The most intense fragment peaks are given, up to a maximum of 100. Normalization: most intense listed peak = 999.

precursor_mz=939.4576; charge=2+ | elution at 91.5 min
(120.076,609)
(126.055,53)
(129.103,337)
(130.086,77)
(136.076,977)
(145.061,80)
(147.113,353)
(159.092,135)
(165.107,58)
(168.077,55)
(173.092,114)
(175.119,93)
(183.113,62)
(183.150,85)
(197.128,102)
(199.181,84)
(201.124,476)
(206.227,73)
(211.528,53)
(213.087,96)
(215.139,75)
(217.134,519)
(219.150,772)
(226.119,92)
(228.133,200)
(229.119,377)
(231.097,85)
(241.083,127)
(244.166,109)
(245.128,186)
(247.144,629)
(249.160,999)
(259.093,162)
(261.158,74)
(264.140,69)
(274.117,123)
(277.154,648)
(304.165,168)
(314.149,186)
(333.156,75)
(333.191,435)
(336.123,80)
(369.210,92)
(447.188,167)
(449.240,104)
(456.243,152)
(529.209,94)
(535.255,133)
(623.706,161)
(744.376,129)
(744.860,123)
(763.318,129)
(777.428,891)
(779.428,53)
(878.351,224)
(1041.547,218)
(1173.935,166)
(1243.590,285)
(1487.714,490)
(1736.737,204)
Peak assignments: 147.11 y1; 333.19 y2; 777.43 y6; 1041.55 y8; 1243.59 y10; 1487.71 y12; 247.14 b2; 304.17 b3; 129.10 y1-H2O; 130.09 y1-NH3; 219.15 a2; 447.19 PFSD internal; 136.08 Imm-Y; 159.09 Imm-W
Proposed sequence: VFGSPFSDTYPSFIWK (confidence 99%)
PTMs: none
Formula: C93H124N18O24
Calculated mass: 1876.9036 Da
Order not fixed by the main ion series: V1-F2, P5-F6, S7-D8, T9-Y10, P11-I14

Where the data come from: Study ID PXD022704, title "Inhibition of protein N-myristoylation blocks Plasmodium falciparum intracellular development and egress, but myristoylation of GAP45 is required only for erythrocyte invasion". Taxonomy: Plasmodium falciparum 3D7. The sample: strain: 3D7; material: schizont-stage parasites (saponin-lysed infected erythrocytes); treatment: vehicle (DMSO); time: 11 hours labelling, 34 to 45 hours post-invasion; medium: RPMI 1640 with Albumax II; extract: YnMyr-labelled proteins, neutravidin enriched. The digesting enzyme was trypsin. Recorded on Q Exactive.